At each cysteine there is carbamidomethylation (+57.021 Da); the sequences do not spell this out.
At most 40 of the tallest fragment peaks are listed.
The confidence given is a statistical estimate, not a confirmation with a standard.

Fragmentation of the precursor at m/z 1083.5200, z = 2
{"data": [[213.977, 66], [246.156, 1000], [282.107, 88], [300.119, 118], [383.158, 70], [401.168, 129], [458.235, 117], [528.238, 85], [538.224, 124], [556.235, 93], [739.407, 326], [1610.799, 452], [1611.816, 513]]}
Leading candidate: [+42.0106]-STSTHPTENVTTEPALPDAR [possible, 60%]
Neutral mass: 2165.025 Da
Peak labels:
ion	m/z
y2	246.156
b3-H2O	300.119
b4-H2O	401.168
y4	458.235
a5	528.238
b5-H2O	538.224
b5	556.235
y7	739.407
y15	1610.799

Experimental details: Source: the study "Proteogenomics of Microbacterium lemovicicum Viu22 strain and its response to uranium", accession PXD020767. Species sampled: Microbacterium sp. LEw-1055. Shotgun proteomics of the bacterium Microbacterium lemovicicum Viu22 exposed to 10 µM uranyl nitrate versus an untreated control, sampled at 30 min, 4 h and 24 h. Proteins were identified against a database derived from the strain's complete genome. Experimental condition: strain: Viu22. Protein digestion was performed with trypsin. What were the spectra measured on? Q Exactive HF.